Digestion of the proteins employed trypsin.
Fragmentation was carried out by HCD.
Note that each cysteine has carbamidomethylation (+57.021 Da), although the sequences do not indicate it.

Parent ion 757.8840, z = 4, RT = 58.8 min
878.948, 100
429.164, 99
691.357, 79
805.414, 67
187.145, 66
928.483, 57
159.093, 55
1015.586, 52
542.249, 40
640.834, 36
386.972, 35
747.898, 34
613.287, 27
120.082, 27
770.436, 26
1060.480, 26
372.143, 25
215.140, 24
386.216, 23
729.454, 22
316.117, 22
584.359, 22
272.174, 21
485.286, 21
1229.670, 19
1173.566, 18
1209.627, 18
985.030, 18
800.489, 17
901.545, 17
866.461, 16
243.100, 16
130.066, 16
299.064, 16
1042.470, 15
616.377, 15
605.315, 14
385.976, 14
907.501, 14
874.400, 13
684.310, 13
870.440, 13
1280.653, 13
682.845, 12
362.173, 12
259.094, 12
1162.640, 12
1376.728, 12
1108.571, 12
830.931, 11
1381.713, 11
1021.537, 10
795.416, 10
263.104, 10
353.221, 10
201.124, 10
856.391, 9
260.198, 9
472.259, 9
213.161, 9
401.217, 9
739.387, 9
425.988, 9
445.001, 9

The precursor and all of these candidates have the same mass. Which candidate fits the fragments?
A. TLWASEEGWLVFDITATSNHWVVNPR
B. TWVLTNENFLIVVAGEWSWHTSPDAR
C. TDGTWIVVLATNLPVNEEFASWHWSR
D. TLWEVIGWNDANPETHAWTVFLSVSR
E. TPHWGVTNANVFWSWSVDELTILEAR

Answer: A

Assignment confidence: confident
Fragment ions: 120.082 immonium F, 159.093 immonium W, 187.145 a2, 213.161 internal LV, 215.140 b2, 259.094 internal EE, 263.104 internal FD, 272.174 y2, 316.117 internal EEG, 362.173 internal VFD, 386.216 y3, 401.217 b3, 472.259 b4, 485.286 y4, 584.359 y5, 605.315 y10^2, 640.834 y11^2, 682.845 y12-NH3^2, 691.357 y12^2, 739.387 y13-NH3^2, 747.898 y13^2, 770.436 y6, 805.414 y14^2, 856.391 b8-H2O, 870.440 y15-NH3^2, 874.400 b8, 878.948 y15^2, 907.501 y7, 928.483 y16^2, 985.030 y17^2, 1021.537 y8, 1042.470 b9-H2O, 1060.480 b9, 1108.571 y9, 1173.566 b10, 1209.627 y10, 1280.653 y11, 1381.713 y12